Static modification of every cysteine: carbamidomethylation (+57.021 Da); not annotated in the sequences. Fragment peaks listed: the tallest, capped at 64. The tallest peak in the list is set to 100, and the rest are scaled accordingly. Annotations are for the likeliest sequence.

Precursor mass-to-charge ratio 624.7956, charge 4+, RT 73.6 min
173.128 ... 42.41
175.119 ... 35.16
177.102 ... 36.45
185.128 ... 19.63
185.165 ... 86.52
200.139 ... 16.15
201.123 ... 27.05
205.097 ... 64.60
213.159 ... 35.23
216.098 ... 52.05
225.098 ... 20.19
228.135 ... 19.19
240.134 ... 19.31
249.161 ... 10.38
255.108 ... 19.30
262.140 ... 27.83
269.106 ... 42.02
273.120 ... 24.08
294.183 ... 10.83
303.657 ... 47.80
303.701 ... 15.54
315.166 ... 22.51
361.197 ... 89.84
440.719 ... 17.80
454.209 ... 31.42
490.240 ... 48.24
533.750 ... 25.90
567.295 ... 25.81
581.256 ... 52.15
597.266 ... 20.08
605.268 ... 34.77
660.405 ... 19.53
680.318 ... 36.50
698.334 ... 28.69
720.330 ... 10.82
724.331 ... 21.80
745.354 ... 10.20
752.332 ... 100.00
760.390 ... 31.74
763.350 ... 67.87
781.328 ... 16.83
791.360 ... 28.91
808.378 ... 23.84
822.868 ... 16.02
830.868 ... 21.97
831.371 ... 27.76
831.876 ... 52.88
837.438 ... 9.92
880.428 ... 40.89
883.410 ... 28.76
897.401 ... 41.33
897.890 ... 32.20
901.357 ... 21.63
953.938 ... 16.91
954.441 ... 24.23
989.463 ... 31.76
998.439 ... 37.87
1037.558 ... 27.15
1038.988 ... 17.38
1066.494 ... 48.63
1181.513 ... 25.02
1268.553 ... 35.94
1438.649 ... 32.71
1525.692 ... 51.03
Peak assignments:
175.119: y1+ +R
361.197: y2+ +W
490.240: y3+ +E
605.268: y4+ +D
752.332: y5+ +F
880.428: y6+ +K
440.719: y6++
1066.494: y8+ +GE
533.750: y8++
1181.513: y9+ +D
1268.553: y10+ +S
1438.649: y12+ +GL
1525.692: y13+ +S
763.350: y13++
831.876: y14++ +H
897.401: y15++ +M
953.938: y16++ +I
989.463: y17++ +A
1038.988: y18++ +V
205.097: b2+ +FG
822.868: y14-H2O++
954.441: b9-NH3+
177.102: a2+
173.128: internal-LS-CO
185.128: internal-AI
200.139: internal-QV-CO
201.123: internal-LS
216.098: internal-SQ
225.098: internal-HS
228.135: internal-QV
255.108: internal-GSQ-H2O
269.106: internal-MH
273.120: internal-GSQ
315.166: internal-SQV
Best candidate: FGSQVAIMHSGLSDGEKFDEWR
Probability correct: 99%
Modifications: none | Formula: C110H162N30O35S | Share of listed intensity explained: 61% | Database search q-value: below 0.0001 | Species: Streptococcus mutans | Order not shown by the fragments: F1-G2, S3-Q4, G11-L12, G15-E16

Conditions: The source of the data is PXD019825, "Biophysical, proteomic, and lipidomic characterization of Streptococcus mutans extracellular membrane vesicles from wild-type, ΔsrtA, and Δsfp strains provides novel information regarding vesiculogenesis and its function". organism=Streptococcus mutans serotype C. Recorded for this sample: material: cytoplasmic membrane; medium: Terleckyj defined medium; genotype: wild type. Digestion protease: trypsin. Tandem mass spectra were obtained on Q Exactive HF.